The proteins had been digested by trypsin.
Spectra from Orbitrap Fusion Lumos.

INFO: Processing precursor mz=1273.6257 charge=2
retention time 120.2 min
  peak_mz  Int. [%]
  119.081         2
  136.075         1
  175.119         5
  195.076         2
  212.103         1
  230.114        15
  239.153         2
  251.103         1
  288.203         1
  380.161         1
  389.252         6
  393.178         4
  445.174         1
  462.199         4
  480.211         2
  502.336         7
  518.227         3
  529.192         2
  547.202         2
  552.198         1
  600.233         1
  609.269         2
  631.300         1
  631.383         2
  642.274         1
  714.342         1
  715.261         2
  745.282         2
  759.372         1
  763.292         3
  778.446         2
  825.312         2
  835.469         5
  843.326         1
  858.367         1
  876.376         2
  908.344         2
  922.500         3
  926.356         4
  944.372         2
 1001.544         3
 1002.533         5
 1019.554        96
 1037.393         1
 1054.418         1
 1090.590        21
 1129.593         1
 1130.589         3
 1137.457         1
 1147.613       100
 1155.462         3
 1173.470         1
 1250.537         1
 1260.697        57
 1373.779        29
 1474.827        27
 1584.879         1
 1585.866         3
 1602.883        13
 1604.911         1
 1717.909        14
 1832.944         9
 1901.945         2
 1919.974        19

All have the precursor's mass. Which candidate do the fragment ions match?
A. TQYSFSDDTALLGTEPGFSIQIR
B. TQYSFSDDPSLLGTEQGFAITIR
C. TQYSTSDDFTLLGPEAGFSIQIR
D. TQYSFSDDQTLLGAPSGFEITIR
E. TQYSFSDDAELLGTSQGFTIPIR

Best fit: D

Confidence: secure
Ions assigned: 175.119 [y1]; 288.203 [y2]; 389.252 [y3]; 502.336 [y4]; 631.383 [y5]; 778.446 [y6]; 835.469 [y7]; 922.500 [y8]; 1019.554 [y9]; 1090.590 [y10]; 1147.613 [y11]; 1260.697 [y12]; 1373.779 [y13]; 1474.827 [y14]; 1602.883 [y15]; 1717.909 [y16]; 1832.944 [y17]; 1919.974 [y18]; 230.114 [b2]; 393.178 [b3]; 480.211 [b4]; 944.372 [b8]; 1173.470 [b10]; 1001.544 [y9-H2O]; 1002.533 [y9-NH3]; 1129.593 [y11-H2O]; 1130.589 [y11-NH3]; 1584.879 [y15-H2O]; 1585.866 [y15-NH3]; 212.103 [b2-H2O]; 462.199 [b4-H2O]; 609.269 [b5-H2O]; 926.356 [b8-H2O]; 1054.418 [b9-H2O]; 1155.462 [b10-H2O]; 251.103 [internal-YS]; 518.227 [internal-PSGFE]; 136.075 [imm Y]